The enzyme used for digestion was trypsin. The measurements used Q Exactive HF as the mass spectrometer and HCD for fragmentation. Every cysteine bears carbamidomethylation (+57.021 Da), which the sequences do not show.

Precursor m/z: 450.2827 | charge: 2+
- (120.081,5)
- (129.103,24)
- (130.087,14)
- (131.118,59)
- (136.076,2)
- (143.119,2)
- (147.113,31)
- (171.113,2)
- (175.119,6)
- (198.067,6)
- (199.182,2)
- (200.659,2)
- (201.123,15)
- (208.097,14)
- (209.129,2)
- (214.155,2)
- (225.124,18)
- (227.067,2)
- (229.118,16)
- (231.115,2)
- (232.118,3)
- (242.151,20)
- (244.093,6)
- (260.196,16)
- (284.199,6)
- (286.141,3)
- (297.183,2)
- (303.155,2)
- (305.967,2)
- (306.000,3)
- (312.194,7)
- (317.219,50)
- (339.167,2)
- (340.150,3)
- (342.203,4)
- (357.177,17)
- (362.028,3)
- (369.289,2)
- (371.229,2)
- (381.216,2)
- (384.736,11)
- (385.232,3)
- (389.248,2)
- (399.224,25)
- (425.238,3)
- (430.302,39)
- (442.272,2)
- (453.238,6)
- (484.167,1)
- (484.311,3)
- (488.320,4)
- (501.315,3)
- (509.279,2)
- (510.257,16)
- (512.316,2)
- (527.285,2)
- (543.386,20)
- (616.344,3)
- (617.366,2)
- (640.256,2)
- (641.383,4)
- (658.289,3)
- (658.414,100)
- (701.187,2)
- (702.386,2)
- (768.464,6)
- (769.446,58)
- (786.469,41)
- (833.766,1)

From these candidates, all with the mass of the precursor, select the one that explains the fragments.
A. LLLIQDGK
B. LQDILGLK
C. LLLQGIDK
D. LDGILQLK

B, sequence LQDILGLK. Matching the b and y ions to the spectrum gives 2 for A, 9 for B, 2 for C and 7 for D.

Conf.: confident
Peak annotations: y1 at 147.11 | y2 at 260.20 | y3 at 317.22 | y4 at 430.30 | y5 at 543.39 | y6 at 658.41 | y7 at 786.47 | b2 at 242.15 | b3 at 357.18 | y1-H2O at 129.10 | y1-NH3 at 130.09 | y6-NH3 at 641.38 | y7-H2O at 768.46 | y7-NH3 at 769.45 | y7-H2O²⁺ at 384.74 | b2-NH3 at 225.12 | b3-H2O at 339.17 | b3-NH3 at 340.15 | b4-NH3 at 453.24 | a2 at 214.16 | internal LG-CO at 143.12 | internal LG at 171.11 | internal DI-CO at 201.12 | internal DI at 229.12 | internal QD at 244.09 | internal ILG at 284.20 | internal DIL at 342.20 | internal DILG at 399.22